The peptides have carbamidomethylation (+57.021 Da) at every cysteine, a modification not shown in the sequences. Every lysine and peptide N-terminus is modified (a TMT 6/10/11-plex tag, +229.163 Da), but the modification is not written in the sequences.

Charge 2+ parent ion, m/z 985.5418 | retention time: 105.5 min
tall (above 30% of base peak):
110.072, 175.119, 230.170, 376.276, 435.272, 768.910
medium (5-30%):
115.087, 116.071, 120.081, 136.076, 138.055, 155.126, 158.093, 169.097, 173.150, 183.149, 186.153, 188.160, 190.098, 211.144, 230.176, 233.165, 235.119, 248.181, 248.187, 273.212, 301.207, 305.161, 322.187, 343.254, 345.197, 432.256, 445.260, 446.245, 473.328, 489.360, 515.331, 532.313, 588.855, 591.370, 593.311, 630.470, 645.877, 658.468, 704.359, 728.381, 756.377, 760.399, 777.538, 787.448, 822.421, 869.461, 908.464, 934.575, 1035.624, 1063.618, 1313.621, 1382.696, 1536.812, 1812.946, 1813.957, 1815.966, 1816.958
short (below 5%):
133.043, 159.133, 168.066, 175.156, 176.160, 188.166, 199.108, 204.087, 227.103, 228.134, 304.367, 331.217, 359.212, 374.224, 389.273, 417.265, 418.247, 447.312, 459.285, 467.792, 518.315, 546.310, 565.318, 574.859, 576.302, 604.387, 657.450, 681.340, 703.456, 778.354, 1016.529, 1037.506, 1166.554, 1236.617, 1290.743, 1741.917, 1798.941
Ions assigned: y1 +K at 376.276, y2 +I at 489.360, y3 +D at 604.387, y4 +V at 703.456, b1 +D at 345.197, b2 +T at 446.245, b3 +F at 593.311, b4 +Y at 756.377, b5 +I at 869.461, b6 +F at 1016.529, a2 at 418.247, a3 at 565.318, a4 at 728.381, immonium H at 110.072, immonium F at 120.081, immonium Y at 136.076, tag ion at 230.170
Best hit: DTFYIFNHVDIK
P(correct): 0.99
Modifications: only the fixed ones | Formula: C88[13C]8H142N18[15N]2O24 | Precursor error: -1.2 ppm | Bond coverage: 10 of 11 | Source protein: Transmembrane 9 superfamily member 2 (TM9SF2, Q99805) | Location: 204-215 | Protein's organism: Homo sapiens | Stretches of unproven order: N7-H8
Looks chimeric with: AKFEELNMDLFR, charge 2, m/z 986.04; its peaks: y1 at 175.119, y2 at 322.187, y3 at 435.272, b2 at 658.468, y5 at 681.340, y7 at 908.464, b4 at 934.575, y8 at 1037.506, b5 at 1063.618, y9 at 1166.554, b7 at 1290.743, y10 at 1313.621, b9 at 1536.812

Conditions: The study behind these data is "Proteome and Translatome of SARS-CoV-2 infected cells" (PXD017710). The sample under study is from Homo sapiens. Sample details: run type: fraction series; material: cells; fraction: 6. The proteins were cleaved with trypsin. These are HCD spectra acquired on Q Exactive HF.